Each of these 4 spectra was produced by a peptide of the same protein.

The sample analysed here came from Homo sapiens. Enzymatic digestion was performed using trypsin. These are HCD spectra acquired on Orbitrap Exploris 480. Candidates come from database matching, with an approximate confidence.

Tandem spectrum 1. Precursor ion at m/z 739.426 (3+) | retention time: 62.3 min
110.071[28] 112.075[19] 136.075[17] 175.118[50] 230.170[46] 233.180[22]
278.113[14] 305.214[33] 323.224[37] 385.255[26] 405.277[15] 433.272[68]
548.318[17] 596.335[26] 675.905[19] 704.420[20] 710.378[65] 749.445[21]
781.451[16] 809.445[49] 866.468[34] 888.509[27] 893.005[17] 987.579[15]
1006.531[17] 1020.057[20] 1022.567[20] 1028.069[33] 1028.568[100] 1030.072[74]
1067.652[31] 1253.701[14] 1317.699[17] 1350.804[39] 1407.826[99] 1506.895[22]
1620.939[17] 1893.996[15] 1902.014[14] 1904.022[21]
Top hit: (tmtpro)-QYNVGPSVSK(tmtpro)YPLR
Reliability: 99%
Competing matches: nothing close
Interpreted peaks: 136.08: Imm-Y, 175.12: y(1)+, 278.11: int. YN, 305.21: whole tag, 385.26: y(3)+, 405.28: a(1)+, 433.27: b(1)+, 548.32: y(4)+, 596.34: b(2)+, 675.91: y(9)++, 704.42: y(10)++, 710.38: b(3)+, 781.45: a(4)+, 809.45: b(4)+, 866.47: b(5)+, 1067.65: y(6)+, 1350.80: y(9)+, 1407.83: y(10)+, 1506.90: y(11)+, 1620.94: y(12)+

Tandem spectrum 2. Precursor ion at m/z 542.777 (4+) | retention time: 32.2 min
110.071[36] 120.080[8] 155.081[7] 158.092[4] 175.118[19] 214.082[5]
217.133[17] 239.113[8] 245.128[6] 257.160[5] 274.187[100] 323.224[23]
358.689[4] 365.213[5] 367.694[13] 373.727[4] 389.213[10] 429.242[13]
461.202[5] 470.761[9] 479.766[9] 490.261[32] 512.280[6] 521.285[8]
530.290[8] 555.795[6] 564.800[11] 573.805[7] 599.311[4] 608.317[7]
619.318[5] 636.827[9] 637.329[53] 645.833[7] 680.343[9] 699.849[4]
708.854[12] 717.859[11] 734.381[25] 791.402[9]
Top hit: (tmtpro)-HTSVQTTSSGSGPFTDVR
Reliability: 99%
Competing matches: nothing close
Interpreted peaks: 110.07: Imm-H, 120.08: Imm-F, 155.08: int. GP, 158.09: y(1)-NH3+, 175.12: y(1)+, 217.13: int. PF-CO, 245.13: int. PF, 257.16: y(2)-NH3+, 274.19: y(2)+, 358.69: y(6)-H2O++, 365.21: b(4)++, 367.69: y(6)++, 389.21: y(3)+, 429.24: b(5)++, 461.20: int. PFTD, 470.76: b(6)-H2O++, 479.77: b(6)++, 490.26: y(4)+, 521.29: b(7)-H2O++, 530.29: b(7)++, 564.80: b(8)-H2O++, 573.81: b(8)++, 608.32: b(9)-H2O++, 619.32: y(5)-H2O+, 636.83: b(10)-H2O++, 637.33: y(5)+, 645.83: b(10)++, 680.34: b(11)-H2O++, 708.85: b(12)-H2O++, 717.86: b(12)++, 734.38: y(6)+, 791.40: y(7)+

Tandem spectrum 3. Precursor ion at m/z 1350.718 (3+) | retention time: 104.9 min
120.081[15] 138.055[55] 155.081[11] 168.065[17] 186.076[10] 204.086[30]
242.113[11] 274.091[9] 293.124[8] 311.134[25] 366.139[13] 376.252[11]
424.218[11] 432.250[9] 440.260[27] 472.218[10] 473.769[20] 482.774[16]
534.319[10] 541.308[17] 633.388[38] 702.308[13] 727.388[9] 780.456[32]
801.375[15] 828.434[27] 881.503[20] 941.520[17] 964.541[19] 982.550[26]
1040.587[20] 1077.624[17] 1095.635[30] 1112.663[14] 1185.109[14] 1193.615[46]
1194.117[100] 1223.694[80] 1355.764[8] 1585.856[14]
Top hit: (tmtpro)-ATGVFTTLQPGSSIPPYNTEVTETTIVITWTPAPR
Reliability: 99%
Competing matches: nothing close
Interpreted peaks: 120.08: Imm-F, 155.08: int. PG, 242.11: int. PGS, 376.25: b(1)+, 440.26: y(4)+, 472.22: int. PPYN, 534.32: b(3)+, 541.31: y(5)+, 633.39: b(4)+, 702.31: int. PPYNTE, 727.39: y(6)+, 780.46: b(5)+, 828.43: y(7)+, 881.50: b(6)+, 941.52: y(8)+, 964.54: b(7)-H2O+, 982.55: b(7)+, 1040.59: y(9)+, 1077.62: b(8)-H2O+, 1095.64: b(8)+, 1185.11: y(21)-NH3++, 1193.62: y(21)++, 1194.12: y(21)++ 13C, 1223.69: b(9)+, 1355.76: y(12)+, 1585.86: y(14)+

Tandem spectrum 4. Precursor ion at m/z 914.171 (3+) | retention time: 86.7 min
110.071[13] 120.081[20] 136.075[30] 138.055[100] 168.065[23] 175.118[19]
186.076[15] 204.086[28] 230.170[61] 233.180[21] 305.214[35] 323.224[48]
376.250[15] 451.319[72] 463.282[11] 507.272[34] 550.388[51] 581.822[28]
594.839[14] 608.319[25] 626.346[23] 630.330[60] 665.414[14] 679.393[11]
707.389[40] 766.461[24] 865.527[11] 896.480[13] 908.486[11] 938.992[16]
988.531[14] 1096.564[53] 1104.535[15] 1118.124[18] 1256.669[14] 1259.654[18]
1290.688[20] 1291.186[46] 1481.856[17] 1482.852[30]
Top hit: (tmtpro)-SDTVPSPRDLQFVEVTDVK(tmtpro)
Reliability: 99%
Competing matches: nothing close
Interpreted peaks: 120.08: Imm-F, 305.21: whole tag, 451.32: y(1)+, 507.27: b(2)+, 550.39: y(2)+, 608.32: b(3)+, 630.33: b(9)++, 665.41: y(3)+, 679.39: a(4)+, 707.39: b(4)+, 766.46: y(4)+, 865.53: y(5)+, 988.53: b(7)+, 1259.65: b(9)+, 1481.86: y(10)+, 1482.85: y(10)+ 13C

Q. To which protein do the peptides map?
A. Fibronectin (FN1, P02751).